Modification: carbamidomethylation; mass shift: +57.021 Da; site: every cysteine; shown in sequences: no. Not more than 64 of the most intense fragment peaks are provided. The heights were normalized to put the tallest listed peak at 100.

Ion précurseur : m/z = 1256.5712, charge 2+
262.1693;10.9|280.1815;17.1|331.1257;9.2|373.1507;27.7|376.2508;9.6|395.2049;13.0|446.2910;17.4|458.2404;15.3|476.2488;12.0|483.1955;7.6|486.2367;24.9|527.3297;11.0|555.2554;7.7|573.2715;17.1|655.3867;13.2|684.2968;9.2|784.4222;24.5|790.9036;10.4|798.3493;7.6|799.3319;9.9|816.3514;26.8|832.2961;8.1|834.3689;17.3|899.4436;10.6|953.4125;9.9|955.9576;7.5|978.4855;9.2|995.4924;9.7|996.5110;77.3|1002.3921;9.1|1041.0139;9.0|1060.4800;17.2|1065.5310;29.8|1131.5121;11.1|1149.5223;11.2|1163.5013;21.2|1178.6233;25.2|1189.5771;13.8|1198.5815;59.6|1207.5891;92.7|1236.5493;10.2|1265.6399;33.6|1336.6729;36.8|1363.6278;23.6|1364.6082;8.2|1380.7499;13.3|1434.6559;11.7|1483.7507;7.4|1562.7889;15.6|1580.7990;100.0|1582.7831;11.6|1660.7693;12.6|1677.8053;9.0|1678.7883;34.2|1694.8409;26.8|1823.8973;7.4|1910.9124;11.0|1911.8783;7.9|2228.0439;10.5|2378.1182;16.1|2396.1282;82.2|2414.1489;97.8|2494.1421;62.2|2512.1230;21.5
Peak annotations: 262.1693 -> y2-18 | 280.1815 -> y2 | 331.1257 -> internal SEN | 373.1507 -> b4-18 | 395.2049 -> y3 | 486.2367 -> b5-18 | 527.3297 -> y4 | 573.2715 -> b6-18 | 655.3867 -> y5 | 784.4222 -> y6 | 790.9036 -> y14-98^2+ | 816.3514 -> b8-18 | 834.3689 -> b8 | 899.4436 -> y7 | 955.9576 -> y17-98^2+ | 978.4855 -> y8-18 | 996.5110 -> y8 | 1041.0139 -> y19-98^2+ | 1060.4800 -> b10-18 | 1065.5310 -> y9-98 | 1131.5121 -> b11-18 | 1149.5223 -> b11 | 1163.5013 -> y9 | 1178.6233 -> y10-98 | 1207.5891 -> prec-98^2+ | 1236.5493 -> b12 | 1265.6399 -> y11-98 | 1336.6729 -> y12-98 | 1363.6278 -> y11 | 1434.6559 -> y12 | 1483.7507 -> y13-98 | 1580.7990 -> y14-98 | 1660.7693 -> y14-18 | 1678.7883 -> y14 | 1694.8409 -> y15-98 | 1823.8973 -> y16-98 | 1910.9124 -> y17-98 | 2512.1230 -> prec
Likeliest peptide: EGFGLSENPFASLS[Phospho]PDEQK[Label:2H(4)]DEK[Label:2H(4)] 99%
Mods: phosphorylation on S14, a SILAC label on K19 and a SILAC label on K22
Molecular formula: C105H151[2H]8N26O43P
Monoisotopic mass: 2511.1294 Da
Backbone bonds with an ion: 12 of 21
Protein's organism: Homo sapiens
Observed mass: 2511.128 Da
Residues the ladder does not order: E1-N8, P9-F10, E21-K22

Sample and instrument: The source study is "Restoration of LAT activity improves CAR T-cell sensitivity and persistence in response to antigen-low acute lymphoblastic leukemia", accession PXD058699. Organism of origin: Homo sapiens. Digestion was done with trypsin. Instrument | Q Exactive HF-X. The peak lists were processed by MaxQuant, which moves fragments of known charge to their 1+ m/z.